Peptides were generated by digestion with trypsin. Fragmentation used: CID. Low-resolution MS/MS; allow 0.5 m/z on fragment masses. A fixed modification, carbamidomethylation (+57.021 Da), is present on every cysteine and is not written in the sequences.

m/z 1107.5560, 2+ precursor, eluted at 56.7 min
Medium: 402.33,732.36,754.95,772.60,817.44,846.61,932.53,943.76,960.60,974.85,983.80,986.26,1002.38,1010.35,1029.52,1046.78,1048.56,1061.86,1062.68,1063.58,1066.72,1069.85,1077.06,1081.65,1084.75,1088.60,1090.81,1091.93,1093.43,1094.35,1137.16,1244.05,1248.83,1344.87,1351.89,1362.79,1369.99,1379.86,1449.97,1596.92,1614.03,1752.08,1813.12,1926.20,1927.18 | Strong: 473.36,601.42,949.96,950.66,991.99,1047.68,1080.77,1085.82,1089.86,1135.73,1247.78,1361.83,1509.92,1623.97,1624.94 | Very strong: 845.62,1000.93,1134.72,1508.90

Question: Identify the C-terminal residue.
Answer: The residue is arginine (R).

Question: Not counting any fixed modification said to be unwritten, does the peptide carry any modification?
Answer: Negative.

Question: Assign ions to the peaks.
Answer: 402.33 -> y3 +INR, 473.36 -> y4 +A, 601.42 -> y5 +K, 845.62 -> y7 +LM, 960.60 -> y8 +D, 1047.68 -> y9 +S, 1134.72 -> y10 +S, 1247.78 -> y11 +L, 1361.83 -> y12 +N, 1508.90 -> y13 +F, 754.95 -> y13++, 1623.97 -> y14 +D, 1752.08 -> y15 +Q, 1000.93 -> y17++ +TF, 1080.77 -> b9, 1813.12 -> b16, 1926.20 -> b17 +I, 1344.87 -> y12-NH3, 1062.68 -> b9-H2O, 1063.58 -> b9-NH3, 1596.92 -> b14-NH3, 846.61 -> y7 iso1, 1048.56 -> y9 iso1, 1081.65 -> b9 iso1, 1135.73 -> y10 iso1, 1248.83 -> y11 iso1, 1362.79 -> y12 iso1, 1509.92 -> y13 iso1, 1624.94 -> y14 iso1, 1927.18 -> b17 iso1

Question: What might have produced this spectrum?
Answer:
  TITFQDFNLSSDLMKAINR	confident

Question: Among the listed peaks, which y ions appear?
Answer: y3, y4, y5, y7, y8, y9, y10, y11, y12, y13, y14, y15 and y17.

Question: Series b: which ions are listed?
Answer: b9, b16 and b17.

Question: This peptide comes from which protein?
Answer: DEAD-box ATP-dependent RNA helicase CshA (cshA, P96614), residues 2 to 20.

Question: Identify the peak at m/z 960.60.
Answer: The peak at m/z 960.60 comes from y8, that is, the last 8 residues (DLMKAINR), charge 1+.